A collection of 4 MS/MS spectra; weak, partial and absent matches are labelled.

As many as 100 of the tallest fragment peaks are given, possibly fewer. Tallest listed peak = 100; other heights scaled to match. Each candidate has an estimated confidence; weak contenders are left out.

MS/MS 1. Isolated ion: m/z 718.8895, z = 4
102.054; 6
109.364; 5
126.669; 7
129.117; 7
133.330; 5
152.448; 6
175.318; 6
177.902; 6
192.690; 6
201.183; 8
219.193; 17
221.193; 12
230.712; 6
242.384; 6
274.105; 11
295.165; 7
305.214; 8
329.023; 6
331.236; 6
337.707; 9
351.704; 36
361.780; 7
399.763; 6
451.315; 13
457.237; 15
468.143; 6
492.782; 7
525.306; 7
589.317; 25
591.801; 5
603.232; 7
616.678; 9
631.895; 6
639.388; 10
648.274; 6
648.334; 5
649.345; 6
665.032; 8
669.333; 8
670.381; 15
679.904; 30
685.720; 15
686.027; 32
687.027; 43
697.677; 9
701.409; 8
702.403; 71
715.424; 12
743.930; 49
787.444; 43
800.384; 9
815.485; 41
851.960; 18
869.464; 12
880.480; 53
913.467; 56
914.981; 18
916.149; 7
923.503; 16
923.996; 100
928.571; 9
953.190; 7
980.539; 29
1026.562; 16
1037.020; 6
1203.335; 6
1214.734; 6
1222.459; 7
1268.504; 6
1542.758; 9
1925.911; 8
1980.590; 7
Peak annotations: 451.315 y1 +K[+304.2054]; 639.388 y3 +ST; 869.464 y5 +TE; 679.904 y7(2+) +GK[+304.2054]; 715.424 y8(2+) +A; 743.930 y9(2+) +G; 787.444 y10(2+) +S; 525.306 y10(3+); 851.960 y11(2+) +E; 880.480 y12(2+) +G; 923.996 y13(2+) +S; 980.539 y14(2+) +I; 800.384 b4; 913.467 b5 +L; 1026.562 b6 +I; 914.981 y13-H2O(2+); 589.317 b3-H3PO4; 702.403 b4-H3PO4; 815.485 b5-H3PO4; 928.571 b6-H3PO4; 274.105 int(SGE); 102.054 E immonium; 305.214 whole tag
Likeliest peptide: [+304.2054]-SQS[+79.9663]ILISGESGAGK[+304.2054]TESTK[+304.2054]
Posterior probability: 0.60
Alternative assignments: [+304.2054]-S[+79.9663]QSILISGESGAGK[+304.2054]TESTK[+304.2054] [0.40]
The site of the modification is ambiguous.

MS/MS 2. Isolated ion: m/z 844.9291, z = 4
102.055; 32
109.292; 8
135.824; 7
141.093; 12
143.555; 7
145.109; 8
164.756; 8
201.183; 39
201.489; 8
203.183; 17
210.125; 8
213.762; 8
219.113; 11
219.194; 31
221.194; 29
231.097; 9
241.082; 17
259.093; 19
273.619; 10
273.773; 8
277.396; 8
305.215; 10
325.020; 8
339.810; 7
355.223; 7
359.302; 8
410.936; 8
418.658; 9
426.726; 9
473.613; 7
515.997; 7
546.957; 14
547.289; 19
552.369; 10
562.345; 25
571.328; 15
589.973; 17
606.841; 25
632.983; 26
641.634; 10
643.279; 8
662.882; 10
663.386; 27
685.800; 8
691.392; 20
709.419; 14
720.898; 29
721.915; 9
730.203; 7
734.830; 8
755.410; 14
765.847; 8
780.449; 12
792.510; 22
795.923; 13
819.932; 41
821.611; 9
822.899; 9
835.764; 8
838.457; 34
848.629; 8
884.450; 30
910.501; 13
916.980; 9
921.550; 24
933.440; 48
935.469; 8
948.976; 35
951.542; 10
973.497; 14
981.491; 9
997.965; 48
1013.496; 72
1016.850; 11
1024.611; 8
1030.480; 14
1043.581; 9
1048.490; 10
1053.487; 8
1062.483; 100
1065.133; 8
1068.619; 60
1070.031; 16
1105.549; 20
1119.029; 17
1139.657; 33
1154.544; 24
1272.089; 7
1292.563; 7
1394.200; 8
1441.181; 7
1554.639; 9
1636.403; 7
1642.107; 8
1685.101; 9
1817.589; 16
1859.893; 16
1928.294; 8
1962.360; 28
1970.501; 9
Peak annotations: 792.510 y4; 921.550 y5 +E; 1068.619 y6 +F; 1139.657 y7 +A; 691.392 y9(2+) +EL; 571.328 b5(2+); 606.841 b6(2+) +A; 663.386 b7(2+) +L; 720.898 b8(2+) +D; 933.440 b11(2+) +S[+79.9663]EE; 997.965 b12(2+) +E; 1062.483 b13(2+) +E; 1119.029 b14(2+) +L; 1154.544 b15(2+) +A; 755.410 b9-H3PO4(2+); 819.932 b10-H3PO4(2+); 884.450 b11-H3PO4(2+); 948.976 b12-H3PO4(2+); 1013.496 b13-H3PO4(2+); 1053.487 b13-H2O(2+); 1070.031 b14-H3PO4(2+); 1105.549 b15-H3PO4(2+); 219.113 int(AF); 231.097 int(EE-CO); 241.082 int(EE-H2O); 259.093 int(EE); 562.345 int(EK[+304.2054]); 709.419 int(FEK[+304.2054]); 780.449 int(AFEK[+304.2054]); 838.457 int(FEK[+304.2054]E); 102.055 E immonium; 305.215 whole tag
Likeliest peptide: [+304.2054]-M[+15.9949]K[+304.2054]AGEALDS[+79.9663]EEEELAFEK[+304.2054]ELV with an M+1 precursor
Posterior probability: 0.99

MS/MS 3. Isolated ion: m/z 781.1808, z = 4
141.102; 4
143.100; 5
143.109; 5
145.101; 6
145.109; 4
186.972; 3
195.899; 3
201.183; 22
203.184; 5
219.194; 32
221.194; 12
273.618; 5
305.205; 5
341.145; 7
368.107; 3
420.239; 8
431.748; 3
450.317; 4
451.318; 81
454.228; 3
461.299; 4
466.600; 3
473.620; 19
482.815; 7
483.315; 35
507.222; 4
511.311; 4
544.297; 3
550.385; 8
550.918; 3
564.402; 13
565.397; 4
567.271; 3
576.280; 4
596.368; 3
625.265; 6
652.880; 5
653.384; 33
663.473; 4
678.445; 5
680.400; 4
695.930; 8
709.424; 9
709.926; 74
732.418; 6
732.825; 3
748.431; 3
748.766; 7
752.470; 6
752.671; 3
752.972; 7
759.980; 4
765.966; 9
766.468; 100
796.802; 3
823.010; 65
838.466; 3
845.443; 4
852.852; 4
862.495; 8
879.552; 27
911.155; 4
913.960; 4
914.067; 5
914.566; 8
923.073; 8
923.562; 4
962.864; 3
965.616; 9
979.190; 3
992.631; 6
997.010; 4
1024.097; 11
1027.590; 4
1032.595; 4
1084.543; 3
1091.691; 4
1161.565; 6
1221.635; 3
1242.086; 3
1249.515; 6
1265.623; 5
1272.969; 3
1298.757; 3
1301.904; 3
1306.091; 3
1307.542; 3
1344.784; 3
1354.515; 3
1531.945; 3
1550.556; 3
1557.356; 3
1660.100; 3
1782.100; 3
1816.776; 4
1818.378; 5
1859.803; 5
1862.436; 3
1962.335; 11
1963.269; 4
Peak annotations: 451.318 y1 +K[+304.2054]; 564.402 y2 +I; 678.445 y3 +N; 845.443 y4 +S[+79.9663]; 420.239 b1 +[+304.2054]-D; 965.616 b3 +LK[+304.2054]; 483.315 b3(2+); 596.368 b5(2+) +PE; 653.384 b6(2+) +N; 709.926 b7(2+) +L; 766.468 b8(2+) +L; 823.010 b9(2+) +L; 879.552 b10(2+) +L; 923.073 b11(2+) +S; 1024.097 b13(2+) +SD; 862.495 y5-H3PO4; 431.748 y5-H3PO4(2+); 1265.623 y9-H3PO4; 914.067 b11-H2O(2+); 341.145 int(PEN); 454.228 int(PENL); 680.400 int(PENLLL); 565.397 y2 iso1; 914.566 b11-H2O(2+) iso1; 923.562 b11(2+) iso1
Likeliest peptide: [+304.2054]-DLK[+304.2054]PENLLLLSSDNDS[+79.9663]NIK[+304.2054] with an M+1 precursor
Posterior probability: 0.95

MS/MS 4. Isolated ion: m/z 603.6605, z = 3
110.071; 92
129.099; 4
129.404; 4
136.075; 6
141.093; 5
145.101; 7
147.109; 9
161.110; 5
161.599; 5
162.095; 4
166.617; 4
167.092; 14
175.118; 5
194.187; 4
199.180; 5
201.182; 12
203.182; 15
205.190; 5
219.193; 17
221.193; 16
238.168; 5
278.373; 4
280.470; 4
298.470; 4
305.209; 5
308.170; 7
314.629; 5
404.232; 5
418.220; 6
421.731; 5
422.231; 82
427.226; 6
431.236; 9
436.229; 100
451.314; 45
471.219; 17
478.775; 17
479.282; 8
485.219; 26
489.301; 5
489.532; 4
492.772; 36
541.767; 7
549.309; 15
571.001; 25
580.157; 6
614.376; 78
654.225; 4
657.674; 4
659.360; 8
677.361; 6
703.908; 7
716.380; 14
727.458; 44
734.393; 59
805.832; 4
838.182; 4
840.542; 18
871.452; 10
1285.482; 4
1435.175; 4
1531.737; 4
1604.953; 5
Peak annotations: 451.314 y1 +K[+304.2054]; 614.376 y2 +Y; 727.458 y3 +I; 840.542 y4 +L; 489.301 y5(2+) +H; 485.219 b6(2+); 734.393 b5-H3PO4; 871.452 b6-H3PO4; 436.229 b6-H3PO4(2+); 492.772 b7-H3PO4(2+); 549.309 b8-H3PO4(2+); 571.001 prec-H3PO4(3+); 308.170 int(GHL); 110.071 H immonium; 136.075 Y immonium; 305.209 whole tag
Likeliest peptide: [+304.2054]-S[+79.9663]TTTGHLIYK[+304.2054]
Posterior probability: 0.55
Alternative assignments: [+304.2054]-ST[+79.9663]TTGHLIYK[+304.2054] [0.20]; [+304.2054]-STT[+79.9663]TGHLIYK[+304.2054] [0.10]; [+304.2054]-STTT[+79.9663]GHLIYK[+304.2054] [0.10]
The site of the modification is ambiguous.

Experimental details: Sample organism: Phaeodactylum tricornutum. The data come from LTQ Orbitrap Velos.